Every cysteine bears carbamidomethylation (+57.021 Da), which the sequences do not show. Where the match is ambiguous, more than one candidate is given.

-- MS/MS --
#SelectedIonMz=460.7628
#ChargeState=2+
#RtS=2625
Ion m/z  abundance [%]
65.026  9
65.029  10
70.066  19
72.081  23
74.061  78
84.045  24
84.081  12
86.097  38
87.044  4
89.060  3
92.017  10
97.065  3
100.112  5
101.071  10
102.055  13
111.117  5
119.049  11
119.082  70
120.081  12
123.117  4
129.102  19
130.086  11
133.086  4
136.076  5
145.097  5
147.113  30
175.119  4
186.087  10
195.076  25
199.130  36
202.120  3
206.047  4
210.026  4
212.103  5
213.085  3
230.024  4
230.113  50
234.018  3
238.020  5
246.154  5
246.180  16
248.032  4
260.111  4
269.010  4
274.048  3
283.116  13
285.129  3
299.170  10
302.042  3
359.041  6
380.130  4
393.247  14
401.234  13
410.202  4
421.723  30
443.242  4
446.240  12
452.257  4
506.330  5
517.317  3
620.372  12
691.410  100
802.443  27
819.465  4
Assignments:
| m/z | ion |
|---|---|
| 147.113 | y1+ |
| 246.180 | y2+ |
| 393.247 | y3+ |
| 506.330 | y4+ |
| 620.372 | y5+ |
| 691.410 | y6+ |
| 819.465 | y7+ |
| 230.113 | b2+ |
| 129.102 | y1-H2O+ |
| 130.086 | y1-NH3+ |
| 802.443 | y7-NH3+ |
| 212.103 | b2-H2O+ |
| 213.085 | b2-NH3+ |
| 74.061 | a1+ |
| 202.120 | a2+ |
| 186.087 | AN internal |
| 299.170 | ANL internal |
| 446.240 | ANLF internal |
| 72.081 | imm. V |
| 84.045 | imm. Q-NH3 |
| 84.081 | imm. K-NH3 |
| 86.097 | imm. L/I |
| 101.071 | imm. Q |
| 120.081 | imm. F |
Best candidate: TQANLFVK [99%]
PTMs: none | Backbone bonds with an ion: 7 of 7 | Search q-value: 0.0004 | Source protein: Titin (Ttn, A2ASS6) | Position in protein: 14063-14070 | Protein's organism: Mus musculus | Observed mass: 919.511 Da | Residues whose order the peaks leave open: none

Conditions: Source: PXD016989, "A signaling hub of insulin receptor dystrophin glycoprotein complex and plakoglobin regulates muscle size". Taxon: Mus musculus. Proteolysis: trypsin. Instrument: Q Exactive; fragmentation: HCD.